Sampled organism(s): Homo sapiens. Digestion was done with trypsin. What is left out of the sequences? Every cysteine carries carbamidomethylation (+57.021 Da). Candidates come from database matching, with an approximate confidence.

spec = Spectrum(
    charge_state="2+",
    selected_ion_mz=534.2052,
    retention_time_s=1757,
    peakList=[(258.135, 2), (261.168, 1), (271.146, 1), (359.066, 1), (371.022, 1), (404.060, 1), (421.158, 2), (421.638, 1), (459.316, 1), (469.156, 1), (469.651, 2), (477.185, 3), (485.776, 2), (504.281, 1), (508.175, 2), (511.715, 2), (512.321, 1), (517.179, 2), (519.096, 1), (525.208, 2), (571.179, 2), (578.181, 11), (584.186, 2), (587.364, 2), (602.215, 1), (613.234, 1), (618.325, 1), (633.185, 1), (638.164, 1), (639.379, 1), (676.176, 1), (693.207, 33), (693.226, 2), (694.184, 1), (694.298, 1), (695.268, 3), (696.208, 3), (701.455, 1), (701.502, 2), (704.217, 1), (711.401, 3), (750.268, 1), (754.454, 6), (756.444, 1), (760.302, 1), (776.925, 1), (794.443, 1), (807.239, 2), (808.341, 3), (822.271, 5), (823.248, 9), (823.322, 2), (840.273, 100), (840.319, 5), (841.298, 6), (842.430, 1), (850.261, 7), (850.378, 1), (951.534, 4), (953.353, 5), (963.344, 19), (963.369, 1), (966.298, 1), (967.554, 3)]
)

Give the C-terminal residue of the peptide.
Arginine, symbol R.

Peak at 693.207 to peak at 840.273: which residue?
The distance between the peaks is 147.066, which fits the residue mass of phenylalanine (F), 147.068.

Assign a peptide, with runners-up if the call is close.
  NIFDY[+79.9663]CR, probability 98%

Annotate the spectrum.
359.066 [int(DY[+79.9663])] | 477.185 [y6(2+)] | 519.096 [int(DY[+79.9663]C)] | 525.208 [prec-18(2+)] | 578.181 [y3] | 676.176 [y4-17] | 693.207 [y4] | 822.271 [y5-18] | 823.248 [y5-17] | 840.273 [y5] | 953.353 [y6]

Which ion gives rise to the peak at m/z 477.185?
The peak at m/z 477.185 is y6(2+): the last 6 residues (IFDYCR), charge 2+.

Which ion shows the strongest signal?
The signal at m/z 840.273 corresponds to y5, namely the last 5 residues (FDYCR), charge 1+.

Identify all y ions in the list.
y3, y4, y5 and y6.